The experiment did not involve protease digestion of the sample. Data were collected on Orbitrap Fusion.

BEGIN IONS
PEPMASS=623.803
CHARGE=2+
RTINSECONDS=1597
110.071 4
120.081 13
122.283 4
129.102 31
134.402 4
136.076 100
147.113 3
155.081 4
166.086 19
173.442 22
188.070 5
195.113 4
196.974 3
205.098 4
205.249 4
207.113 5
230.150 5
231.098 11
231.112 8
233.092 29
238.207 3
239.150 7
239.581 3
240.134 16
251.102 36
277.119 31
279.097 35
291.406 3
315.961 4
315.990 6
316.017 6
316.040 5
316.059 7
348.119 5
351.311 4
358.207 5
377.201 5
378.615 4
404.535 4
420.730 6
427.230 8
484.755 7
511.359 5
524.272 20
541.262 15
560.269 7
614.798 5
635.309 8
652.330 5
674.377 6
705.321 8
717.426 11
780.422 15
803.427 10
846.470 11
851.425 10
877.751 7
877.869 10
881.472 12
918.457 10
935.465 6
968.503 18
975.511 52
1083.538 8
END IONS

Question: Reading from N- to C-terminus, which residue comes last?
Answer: Phenylalanine, i.e. F.

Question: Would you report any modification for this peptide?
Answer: None to report.

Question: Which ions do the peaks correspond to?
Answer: 166.086 -> y1 +F, 524.272 -> y4 +KTE, 652.330 -> y5 +Q, 780.422 -> y6 +K, 881.472 -> y7 +T, 968.503 -> y8 +S, 484.755 -> y8++, 1083.538 -> y9 +D, 279.097 -> b2 +YD, 851.425 -> b7, 541.262 -> b9++ +TE, 277.119 -> y2-H2O, 635.309 -> y5-NH3, 348.119 -> b3-H2O, 705.321 -> b6-H2O, 251.102 -> a2, 614.798 -> parent-H2O++, 230.150 -> internal-TK, 231.098 -> internal-TE, 358.207 -> internal-TKQ, 120.081 -> imm(F), 136.076 -> imm(Y)

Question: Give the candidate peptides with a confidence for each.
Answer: YDSTKQKTEF, very high

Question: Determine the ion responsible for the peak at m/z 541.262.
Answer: The m/z 541.262 peak is b9++, meaning the first 9 residues (YDSTKQKTE), charge 2+.

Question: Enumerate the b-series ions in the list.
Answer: b2, b7 and b9.

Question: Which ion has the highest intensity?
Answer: The ion imm(Y) gives the peak at m/z 136.076; it corresponds to the immonium ion of tyrosine.